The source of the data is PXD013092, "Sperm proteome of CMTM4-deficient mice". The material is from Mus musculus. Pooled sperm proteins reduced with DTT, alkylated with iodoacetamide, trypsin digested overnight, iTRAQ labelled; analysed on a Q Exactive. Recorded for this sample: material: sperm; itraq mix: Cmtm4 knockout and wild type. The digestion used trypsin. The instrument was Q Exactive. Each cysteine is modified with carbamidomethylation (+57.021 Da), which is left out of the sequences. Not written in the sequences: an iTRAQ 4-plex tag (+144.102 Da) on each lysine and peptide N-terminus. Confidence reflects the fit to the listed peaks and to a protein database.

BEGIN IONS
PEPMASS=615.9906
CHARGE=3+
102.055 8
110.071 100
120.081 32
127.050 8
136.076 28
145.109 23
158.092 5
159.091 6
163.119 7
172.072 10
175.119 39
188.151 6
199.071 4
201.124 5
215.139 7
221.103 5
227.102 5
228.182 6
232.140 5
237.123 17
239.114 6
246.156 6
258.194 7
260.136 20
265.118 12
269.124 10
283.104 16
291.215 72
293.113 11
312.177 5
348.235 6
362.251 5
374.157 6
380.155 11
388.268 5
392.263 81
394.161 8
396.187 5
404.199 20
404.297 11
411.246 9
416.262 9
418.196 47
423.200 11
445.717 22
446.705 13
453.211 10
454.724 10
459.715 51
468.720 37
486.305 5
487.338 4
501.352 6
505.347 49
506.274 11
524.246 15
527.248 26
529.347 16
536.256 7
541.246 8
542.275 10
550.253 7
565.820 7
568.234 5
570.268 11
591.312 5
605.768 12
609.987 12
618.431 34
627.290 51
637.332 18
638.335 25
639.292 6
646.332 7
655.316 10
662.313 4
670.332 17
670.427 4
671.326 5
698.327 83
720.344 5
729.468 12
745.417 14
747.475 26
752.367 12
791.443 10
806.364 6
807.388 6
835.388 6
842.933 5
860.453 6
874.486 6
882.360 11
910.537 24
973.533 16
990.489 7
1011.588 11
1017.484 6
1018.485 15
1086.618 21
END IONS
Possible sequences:
1) DYFGAHTYELLTK (confident, 99%)
Modifications: only the fixed ones
Monoisotopic mass: 1844.9552 Da
Precursor mass error: -2.8 ppm
Intensity explained: 62%
Cleavages seen: 12 of 12
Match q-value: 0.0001
Protein: 6-phosphogluconate dehydrogenase, decarboxylating (Pgd, Q9DCD0)
Organism: Mus musculus
Measured neutral mass: 1844.950 Da
Ions assigned:
291.215  y1
392.263  y2
505.347  y3
618.431  y4
747.475  y5
910.537  y6
1011.588  y7
260.136  b1
423.200  b2
570.268  b3
627.290  b4
698.327  b5
835.388  b6
418.196  b6^2
468.720  b7^2
550.253  b8^2
487.338  y3-H2O
729.468  y5-H2O
565.820  y8-H2O^2
459.715  b7-H2O^2
541.246  b8-H2O^2
605.768  b9-H2O^2
662.313  b10-H2O^2
232.140  a1
542.275  a3
670.332  a5
807.388  a6
609.987  parent-H2O^3
215.139  LT internal
221.103  HT-H2O internal
237.123  TY-CO internal
239.114  HT internal
265.118  TY internal
293.113  YE internal
394.161  TYE internal
102.055  imm. E
110.071  imm. H
120.081  imm. F
136.076  imm. Y
145.109  whole tag